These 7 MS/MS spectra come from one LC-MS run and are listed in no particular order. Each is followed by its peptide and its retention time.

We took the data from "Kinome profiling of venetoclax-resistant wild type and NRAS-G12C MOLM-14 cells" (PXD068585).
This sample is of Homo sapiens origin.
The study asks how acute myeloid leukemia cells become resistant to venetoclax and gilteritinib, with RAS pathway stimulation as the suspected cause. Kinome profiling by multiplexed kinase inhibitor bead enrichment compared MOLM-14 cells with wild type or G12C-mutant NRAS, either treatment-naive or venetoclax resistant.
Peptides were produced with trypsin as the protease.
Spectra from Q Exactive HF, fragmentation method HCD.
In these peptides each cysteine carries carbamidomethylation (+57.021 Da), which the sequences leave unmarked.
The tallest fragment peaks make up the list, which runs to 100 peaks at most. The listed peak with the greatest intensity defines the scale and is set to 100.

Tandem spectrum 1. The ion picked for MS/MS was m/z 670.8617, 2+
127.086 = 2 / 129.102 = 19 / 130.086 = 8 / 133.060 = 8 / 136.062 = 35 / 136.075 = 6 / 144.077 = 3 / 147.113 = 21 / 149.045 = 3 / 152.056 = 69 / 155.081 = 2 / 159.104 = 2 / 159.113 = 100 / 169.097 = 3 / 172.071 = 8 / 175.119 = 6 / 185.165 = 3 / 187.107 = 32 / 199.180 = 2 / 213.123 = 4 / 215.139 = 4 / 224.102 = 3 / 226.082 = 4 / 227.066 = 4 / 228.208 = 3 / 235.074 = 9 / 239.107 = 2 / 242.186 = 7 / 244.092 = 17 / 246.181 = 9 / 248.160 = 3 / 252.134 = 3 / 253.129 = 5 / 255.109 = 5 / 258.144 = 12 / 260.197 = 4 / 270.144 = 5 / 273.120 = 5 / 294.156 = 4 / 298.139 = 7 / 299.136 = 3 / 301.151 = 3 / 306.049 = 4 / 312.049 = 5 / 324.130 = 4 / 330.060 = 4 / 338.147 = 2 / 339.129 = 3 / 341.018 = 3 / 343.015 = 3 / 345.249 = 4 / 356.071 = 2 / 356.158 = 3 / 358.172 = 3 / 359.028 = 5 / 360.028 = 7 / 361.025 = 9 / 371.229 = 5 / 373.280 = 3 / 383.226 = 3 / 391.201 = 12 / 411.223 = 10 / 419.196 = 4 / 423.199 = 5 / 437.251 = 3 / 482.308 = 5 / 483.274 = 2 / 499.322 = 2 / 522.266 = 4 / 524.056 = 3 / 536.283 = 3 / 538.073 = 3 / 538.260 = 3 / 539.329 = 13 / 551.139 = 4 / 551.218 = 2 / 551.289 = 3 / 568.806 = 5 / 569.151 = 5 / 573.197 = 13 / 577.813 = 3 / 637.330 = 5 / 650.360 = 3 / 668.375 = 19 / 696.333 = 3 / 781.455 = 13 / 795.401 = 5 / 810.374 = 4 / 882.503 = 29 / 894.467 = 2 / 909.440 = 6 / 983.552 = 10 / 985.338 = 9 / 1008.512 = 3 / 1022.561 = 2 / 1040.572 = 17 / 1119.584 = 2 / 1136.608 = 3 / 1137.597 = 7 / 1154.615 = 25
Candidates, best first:
1. SVNGTTIEGHVVK: 0.99
Matched peaks:
129.102	y1-H2O
130.086	y1-NH3
144.077	NG-CO internal
147.113	y1
159.113	a2
169.097	b2-H2O
172.071	NG internal
187.107	b2
215.139	TI internal
246.181	y2
255.109	NGT-H2O internal
273.120	NGT internal
294.156	GHV internal
301.151	b3
324.130	EGH internal
345.249	y3
358.172	b4
423.199	EGHV internal
482.308	y4
483.274	y9-H2O++
539.329	y5
568.806	y11-H2O++
577.813	y11++
650.360	y6-H2O
668.375	y6
781.455	y7
882.503	y8
983.552	y9
1022.561	y10-H2O
1040.572	y10
1136.608	y11-H2O
1137.597	y11-NH3
1154.615	y11
Recorded at 42.6 min

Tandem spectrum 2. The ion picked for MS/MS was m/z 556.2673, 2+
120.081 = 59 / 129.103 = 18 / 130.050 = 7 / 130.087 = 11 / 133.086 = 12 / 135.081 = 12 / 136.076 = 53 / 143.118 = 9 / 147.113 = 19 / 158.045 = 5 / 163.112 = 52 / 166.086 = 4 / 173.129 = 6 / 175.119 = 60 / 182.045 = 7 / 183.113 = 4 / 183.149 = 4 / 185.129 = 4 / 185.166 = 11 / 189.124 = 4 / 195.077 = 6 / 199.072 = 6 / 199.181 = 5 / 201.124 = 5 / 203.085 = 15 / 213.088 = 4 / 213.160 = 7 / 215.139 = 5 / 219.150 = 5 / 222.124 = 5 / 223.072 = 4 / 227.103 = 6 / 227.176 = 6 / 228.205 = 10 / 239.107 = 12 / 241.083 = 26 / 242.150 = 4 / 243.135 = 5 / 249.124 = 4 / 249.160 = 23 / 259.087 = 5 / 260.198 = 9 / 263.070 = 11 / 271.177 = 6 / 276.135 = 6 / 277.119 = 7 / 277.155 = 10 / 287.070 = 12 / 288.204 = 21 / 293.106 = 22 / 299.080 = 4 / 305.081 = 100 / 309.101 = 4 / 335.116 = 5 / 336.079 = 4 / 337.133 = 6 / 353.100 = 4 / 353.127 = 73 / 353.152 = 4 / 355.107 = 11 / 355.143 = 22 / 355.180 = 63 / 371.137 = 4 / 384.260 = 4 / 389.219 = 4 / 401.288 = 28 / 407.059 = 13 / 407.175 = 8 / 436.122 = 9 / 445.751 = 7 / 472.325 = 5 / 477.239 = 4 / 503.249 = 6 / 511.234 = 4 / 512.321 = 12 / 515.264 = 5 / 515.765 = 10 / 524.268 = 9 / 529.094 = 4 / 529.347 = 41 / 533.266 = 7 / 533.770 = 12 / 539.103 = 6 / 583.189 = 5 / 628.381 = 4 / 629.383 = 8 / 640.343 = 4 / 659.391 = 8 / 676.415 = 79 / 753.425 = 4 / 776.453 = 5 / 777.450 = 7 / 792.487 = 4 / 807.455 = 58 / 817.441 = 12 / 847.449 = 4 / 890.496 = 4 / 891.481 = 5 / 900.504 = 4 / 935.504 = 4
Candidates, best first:
1. [Acetyl]-DM[Oxidation]MFQLLR: 0.90
Matched peaks:
120.081	F immonium
130.050	a1
158.045	b1
175.119	y1
241.083	b2-CH4SO
271.177	y2-NH3
287.070	b2-H2O
288.204	y2
305.081	b2
384.260	y3-NH3
389.219	FQL internal
401.288	y3
407.175	MFQ internal
436.122	b3
512.321	y4-NH3
524.268	parent-CH4SO++
529.347	y4
583.189	b4
659.391	y5-NH3
676.415	y5
807.455	y6
890.496	y7-CH4SO
Recorded at 124.5 min

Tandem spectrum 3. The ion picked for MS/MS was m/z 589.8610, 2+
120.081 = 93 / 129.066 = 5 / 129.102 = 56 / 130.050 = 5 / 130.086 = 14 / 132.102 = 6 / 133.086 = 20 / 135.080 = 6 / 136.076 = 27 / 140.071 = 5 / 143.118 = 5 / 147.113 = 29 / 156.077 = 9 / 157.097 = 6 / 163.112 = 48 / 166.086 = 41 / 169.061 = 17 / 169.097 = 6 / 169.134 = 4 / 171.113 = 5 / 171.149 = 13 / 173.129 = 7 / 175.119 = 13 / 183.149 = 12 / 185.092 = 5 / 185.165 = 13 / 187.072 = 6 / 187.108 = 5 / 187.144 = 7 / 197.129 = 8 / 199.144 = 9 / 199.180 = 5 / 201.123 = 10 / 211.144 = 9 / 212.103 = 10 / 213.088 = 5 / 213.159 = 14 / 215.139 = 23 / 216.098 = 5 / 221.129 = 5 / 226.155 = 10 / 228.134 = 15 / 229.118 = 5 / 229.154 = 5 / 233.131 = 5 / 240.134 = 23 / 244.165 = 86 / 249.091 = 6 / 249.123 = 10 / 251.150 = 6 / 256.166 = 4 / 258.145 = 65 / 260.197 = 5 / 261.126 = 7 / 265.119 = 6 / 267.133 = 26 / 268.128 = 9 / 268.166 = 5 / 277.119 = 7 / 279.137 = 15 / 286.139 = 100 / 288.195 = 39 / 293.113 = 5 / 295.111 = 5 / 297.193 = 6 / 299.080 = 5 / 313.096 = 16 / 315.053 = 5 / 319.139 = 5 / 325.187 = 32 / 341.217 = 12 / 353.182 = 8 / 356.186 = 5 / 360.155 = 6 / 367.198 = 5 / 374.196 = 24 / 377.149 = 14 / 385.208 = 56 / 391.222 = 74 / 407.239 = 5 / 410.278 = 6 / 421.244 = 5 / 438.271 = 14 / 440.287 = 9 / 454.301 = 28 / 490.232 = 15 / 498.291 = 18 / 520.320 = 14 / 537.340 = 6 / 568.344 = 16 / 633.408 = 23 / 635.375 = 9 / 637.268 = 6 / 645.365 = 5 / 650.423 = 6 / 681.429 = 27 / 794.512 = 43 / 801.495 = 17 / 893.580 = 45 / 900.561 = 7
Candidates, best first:
1. [Acetyl]-SGVVLLNPIPK: 0.85
Matched peaks:
129.102	y1-H2O
130.050	b1
130.086	y1-NH3
147.113	y1
169.061	b2-H2O
187.072	b2
226.155	y2-H2O
244.165	y2
256.166	GVV internal
258.145	a3
268.128	b3-H2O
286.139	b3
325.187	LNP internal
341.217	y6++
367.198	b4-H2O
385.208	b4
438.271	LLNP internal
440.287	VLLN internal
454.301	y4
498.291	b5
568.344	y5
681.429	y6
794.512	y7
893.580	y8
Recorded at 119.8 min

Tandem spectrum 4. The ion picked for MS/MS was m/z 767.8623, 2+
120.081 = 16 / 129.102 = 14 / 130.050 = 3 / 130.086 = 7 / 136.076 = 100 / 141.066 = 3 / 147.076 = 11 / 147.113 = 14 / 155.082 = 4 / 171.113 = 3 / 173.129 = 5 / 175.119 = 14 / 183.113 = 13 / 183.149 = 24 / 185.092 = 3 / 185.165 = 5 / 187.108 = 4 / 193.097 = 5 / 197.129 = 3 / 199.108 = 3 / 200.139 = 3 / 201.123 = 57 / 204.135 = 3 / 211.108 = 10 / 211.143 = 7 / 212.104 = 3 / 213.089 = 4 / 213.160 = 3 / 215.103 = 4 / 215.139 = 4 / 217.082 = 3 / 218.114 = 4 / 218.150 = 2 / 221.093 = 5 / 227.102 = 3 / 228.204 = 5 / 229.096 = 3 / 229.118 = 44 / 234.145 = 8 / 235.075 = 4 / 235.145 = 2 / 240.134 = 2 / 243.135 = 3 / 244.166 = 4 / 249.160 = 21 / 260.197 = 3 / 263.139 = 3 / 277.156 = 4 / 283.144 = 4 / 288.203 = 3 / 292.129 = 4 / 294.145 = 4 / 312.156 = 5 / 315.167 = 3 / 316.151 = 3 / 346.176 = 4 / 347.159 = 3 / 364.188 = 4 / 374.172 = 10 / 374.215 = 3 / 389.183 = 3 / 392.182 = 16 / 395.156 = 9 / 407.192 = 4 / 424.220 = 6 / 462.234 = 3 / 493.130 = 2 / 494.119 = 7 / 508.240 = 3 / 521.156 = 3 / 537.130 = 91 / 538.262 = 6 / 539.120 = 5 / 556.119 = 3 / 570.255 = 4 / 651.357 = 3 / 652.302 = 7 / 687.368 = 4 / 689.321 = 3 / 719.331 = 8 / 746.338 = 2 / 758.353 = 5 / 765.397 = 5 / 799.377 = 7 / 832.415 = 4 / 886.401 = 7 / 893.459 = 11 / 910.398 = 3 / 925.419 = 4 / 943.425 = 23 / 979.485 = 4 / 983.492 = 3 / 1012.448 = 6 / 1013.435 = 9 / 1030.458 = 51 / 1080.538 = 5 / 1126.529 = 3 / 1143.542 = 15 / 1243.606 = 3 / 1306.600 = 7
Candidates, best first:
1. EVYLSGSFNNW[Trp->Kynurenin]SK: 0.90
Matched peaks:
120.081	F immonium
129.102	y1-H2O
130.086	y1-NH3
136.076	Y immonium
147.113	y1
201.123	a2
211.108	b2-H2O
229.118	b2
234.145	y2
235.145	VY-CO internal
249.160	YL-CO internal
263.139	VY internal
277.156	YL internal
292.129	GSF internal
364.188	a3
374.172	b3-H2O
392.182	b3
407.192	y3-NH3
424.220	y3
538.262	y4
652.302	y5
799.377	y6
886.401	y7
925.419	y8-H2O
943.425	y8
1012.448	y9-H2O
1013.435	y9-NH3
1030.458	y9
1126.529	y10-NH3
1143.542	y10
1306.600	y11
Recorded at 92.3 min

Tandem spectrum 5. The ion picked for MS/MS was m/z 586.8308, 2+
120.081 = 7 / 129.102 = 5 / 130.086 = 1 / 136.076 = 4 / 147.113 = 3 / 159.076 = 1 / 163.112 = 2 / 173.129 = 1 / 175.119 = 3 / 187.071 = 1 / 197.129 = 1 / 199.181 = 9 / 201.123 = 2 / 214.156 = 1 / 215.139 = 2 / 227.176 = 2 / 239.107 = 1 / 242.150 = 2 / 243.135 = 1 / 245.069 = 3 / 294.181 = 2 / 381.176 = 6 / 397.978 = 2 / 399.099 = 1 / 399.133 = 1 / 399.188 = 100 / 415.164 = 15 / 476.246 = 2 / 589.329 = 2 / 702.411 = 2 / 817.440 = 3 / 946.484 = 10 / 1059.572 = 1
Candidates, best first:
1. IIEDLLEATR: 0.99
Matched peaks:
175.119	y1
199.181	a2
227.176	b2
476.246	y4
589.329	y5
702.411	y6
817.440	y7
946.484	y8
1059.572	y9
Recorded at 100.8 min

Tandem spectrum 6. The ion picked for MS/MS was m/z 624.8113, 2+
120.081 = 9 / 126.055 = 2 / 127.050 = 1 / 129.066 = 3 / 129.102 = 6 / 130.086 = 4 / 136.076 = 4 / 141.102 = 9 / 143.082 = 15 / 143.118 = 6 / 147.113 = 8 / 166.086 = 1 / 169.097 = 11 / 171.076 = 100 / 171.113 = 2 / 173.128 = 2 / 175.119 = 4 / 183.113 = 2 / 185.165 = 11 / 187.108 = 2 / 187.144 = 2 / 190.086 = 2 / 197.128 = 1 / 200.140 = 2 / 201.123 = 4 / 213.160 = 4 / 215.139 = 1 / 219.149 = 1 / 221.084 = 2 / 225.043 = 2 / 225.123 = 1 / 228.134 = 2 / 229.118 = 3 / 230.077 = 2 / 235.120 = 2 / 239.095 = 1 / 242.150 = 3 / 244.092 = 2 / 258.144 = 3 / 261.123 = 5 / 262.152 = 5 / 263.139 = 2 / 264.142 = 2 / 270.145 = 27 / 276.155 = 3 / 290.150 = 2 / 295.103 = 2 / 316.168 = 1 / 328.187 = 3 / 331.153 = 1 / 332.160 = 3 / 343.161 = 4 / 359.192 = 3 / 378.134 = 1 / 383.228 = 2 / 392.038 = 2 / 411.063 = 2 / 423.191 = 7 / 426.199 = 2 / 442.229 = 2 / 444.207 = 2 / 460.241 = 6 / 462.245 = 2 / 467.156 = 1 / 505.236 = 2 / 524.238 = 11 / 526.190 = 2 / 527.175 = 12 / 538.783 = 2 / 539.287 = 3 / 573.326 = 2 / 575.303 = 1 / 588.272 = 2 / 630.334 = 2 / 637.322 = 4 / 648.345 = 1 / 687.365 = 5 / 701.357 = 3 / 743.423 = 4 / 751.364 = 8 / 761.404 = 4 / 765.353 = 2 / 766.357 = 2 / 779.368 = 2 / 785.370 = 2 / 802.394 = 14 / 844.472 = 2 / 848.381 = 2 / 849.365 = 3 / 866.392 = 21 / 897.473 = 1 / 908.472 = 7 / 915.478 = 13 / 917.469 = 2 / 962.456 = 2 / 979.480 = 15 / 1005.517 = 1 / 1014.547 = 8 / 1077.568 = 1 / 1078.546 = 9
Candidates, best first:
1. [Acetyl]-QVLDNLTM[Oxidation]EK: 0.90
Matched peaks:
129.102	y1-H2O
130.086	y1-NH3
143.082	a1
147.113	y1
171.076	b1
185.165	VL-CO internal
187.144	LT-CO internal
197.128	LT-H2O internal
200.140	NL-CO internal
201.123	LD-CO internal
213.160	VL internal
215.139	LT internal
228.134	NL internal
229.118	LD internal
230.077	DN internal
242.150	a2
258.144	y2-H2O
270.145	b2
276.155	y2
328.187	VLD internal
343.161	LDN internal
359.192	y3-CH4SO
378.134	TM[Oxidation]E internal
383.228	b3
423.191	y3
442.229	VLDN internal
444.207	DNLT internal
460.241	y4-CH4SO
524.238	y4
573.326	y5-CH4SO
637.322	y5
687.365	y6-CH4SO
751.364	y6
802.394	y7-CH4SO
848.381	y7-H2O
849.365	y7-NH3
866.392	y7
915.478	y8-CH4SO
962.456	y8-NH3
979.480	y8
1014.547	y9-CH4SO
1078.546	y9
Recorded at 102.7 min

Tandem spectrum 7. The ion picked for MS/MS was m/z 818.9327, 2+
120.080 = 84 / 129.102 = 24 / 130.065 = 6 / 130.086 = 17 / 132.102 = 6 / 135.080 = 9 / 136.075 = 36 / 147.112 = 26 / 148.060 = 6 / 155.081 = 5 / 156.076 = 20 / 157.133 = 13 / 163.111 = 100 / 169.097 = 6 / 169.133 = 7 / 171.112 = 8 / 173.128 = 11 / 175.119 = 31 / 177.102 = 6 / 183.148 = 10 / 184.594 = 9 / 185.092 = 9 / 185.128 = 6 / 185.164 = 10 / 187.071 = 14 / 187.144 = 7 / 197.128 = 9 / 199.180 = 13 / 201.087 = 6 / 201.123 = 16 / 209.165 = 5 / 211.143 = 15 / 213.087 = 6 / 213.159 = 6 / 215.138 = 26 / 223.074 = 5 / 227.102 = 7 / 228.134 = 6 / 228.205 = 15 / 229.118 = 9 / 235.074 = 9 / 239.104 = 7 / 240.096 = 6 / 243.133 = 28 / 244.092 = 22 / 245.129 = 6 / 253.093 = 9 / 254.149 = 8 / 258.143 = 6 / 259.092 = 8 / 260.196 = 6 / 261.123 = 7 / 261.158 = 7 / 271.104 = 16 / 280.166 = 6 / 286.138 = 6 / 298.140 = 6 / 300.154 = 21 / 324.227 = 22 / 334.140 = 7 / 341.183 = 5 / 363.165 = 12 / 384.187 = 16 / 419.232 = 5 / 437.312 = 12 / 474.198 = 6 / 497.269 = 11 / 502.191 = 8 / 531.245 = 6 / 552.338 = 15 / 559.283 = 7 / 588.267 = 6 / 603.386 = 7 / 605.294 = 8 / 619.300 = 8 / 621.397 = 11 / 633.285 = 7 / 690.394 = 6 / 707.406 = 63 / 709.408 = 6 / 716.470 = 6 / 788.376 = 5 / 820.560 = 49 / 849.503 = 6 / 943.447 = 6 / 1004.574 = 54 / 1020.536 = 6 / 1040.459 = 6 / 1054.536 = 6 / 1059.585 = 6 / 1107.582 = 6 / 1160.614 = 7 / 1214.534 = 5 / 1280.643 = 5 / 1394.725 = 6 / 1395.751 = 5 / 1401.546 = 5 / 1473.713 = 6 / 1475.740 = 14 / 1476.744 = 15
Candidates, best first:
1. LEGEGFPSIPLLIDH: 0.99
Matched peaks:
120.080	F immonium
156.076	y1
215.138	a2
243.133	b2
244.092	GEG internal
253.093	y2-H2O
271.104	y2
300.154	b3
324.227	IPL internal
334.140	EGF internal
384.187	y3
437.312	IPLL internal
497.269	y4
552.338	PLLID internal
605.294	a6
621.397	PSIPLL internal
633.285	b6
707.406	y6
1004.574	y9
1394.725	y13
Recorded at 125.4 min